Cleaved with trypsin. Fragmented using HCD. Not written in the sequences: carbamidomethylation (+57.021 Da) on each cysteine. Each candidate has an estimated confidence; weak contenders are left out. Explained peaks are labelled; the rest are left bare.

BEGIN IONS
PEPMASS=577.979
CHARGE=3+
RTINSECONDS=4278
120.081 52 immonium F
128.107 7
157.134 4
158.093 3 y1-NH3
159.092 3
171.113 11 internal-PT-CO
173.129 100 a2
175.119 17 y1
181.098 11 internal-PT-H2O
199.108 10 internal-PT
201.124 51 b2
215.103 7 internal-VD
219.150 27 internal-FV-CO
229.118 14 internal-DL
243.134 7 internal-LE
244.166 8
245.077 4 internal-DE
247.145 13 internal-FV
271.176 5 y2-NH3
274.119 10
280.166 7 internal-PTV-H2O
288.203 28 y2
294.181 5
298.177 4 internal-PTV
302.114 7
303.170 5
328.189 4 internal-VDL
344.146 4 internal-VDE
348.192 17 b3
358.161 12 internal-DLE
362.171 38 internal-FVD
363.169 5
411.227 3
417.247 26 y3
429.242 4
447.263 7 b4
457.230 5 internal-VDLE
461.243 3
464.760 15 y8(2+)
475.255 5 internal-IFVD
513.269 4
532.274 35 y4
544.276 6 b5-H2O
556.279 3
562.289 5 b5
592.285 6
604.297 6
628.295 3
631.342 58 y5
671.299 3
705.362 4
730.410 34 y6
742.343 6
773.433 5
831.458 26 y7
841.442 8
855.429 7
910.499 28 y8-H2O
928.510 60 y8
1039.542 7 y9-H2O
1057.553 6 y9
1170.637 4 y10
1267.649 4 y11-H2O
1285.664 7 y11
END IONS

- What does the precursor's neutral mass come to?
  1730.915 Da, obtained as 3 × (m/z − 1.00728).

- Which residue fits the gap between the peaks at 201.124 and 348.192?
  The interval measures 147.068 and matches phenylalanine (F), residue mass 147.068.

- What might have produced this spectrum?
  SIFVDLEPTVVDEIR
Certainty: almost certain, 99%

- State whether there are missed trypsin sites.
  There are none.

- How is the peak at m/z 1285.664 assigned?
  m/z 1285.664 is labelled y11, which refers to the last 11 residues (DLEPTVVDEIR), charge 1+.